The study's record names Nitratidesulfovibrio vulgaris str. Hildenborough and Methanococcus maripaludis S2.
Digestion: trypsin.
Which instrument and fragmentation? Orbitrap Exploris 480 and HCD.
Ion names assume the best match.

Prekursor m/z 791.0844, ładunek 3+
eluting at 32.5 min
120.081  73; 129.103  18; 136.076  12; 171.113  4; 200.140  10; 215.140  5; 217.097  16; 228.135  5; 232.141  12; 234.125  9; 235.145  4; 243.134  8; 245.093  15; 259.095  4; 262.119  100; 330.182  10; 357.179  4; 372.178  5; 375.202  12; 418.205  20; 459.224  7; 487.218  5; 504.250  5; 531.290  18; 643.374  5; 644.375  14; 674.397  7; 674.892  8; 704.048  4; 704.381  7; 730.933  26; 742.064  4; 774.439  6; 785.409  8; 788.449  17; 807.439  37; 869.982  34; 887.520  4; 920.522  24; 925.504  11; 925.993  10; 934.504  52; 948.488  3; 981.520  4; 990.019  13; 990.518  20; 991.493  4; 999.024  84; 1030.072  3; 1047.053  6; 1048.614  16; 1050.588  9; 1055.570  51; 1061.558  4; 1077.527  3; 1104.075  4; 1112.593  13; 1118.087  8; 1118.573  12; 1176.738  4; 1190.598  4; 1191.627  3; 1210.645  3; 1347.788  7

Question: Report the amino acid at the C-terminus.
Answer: That is arginine (R).

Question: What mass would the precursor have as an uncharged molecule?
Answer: Result 2370.231 Da; calc: (m/z − 1.00728) × 3.

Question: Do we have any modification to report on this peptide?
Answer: No modifications to list.

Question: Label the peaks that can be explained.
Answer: y2 232.141; y4 418.205; y5 531.290; y6 644.375; y7 807.439; y8 920.522; y9 1048.614; y12 1347.788; y12++ 674.397; y13++ 730.933; y14++ 788.449; y15++ 869.982; y16++ 934.504; y17++ 999.024; y18++ 1055.570; y18+++ 704.048; y19++ 1112.593; y19+++ 742.064; b2 262.119; b3 375.202; b4 504.250; y16-H2O++ 925.504; y16-NH3++ 925.993; y17-H2O++ 990.019; y17-NH3++ 990.518; y18-NH3++ 1047.053; y19-NH3++ 1104.075; b2-NH3 245.093; b4-NH3 487.218; b18-H2O++ 1061.558; a2 234.125; precursor-NH3+++ 785.409; internal-LG 171.113; internal-NI-CO 200.140; internal-IE-CO 215.140; internal-NI 228.135; internal-IE 243.134; internal-EE 259.095; internal-NIE 357.179; internal-IEE 372.178; imm(F) 120.081; imm(Y) 136.076; y18+++ M+1 704.381

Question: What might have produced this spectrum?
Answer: FNIEEYDLGNKKIYLLGEGR 0.99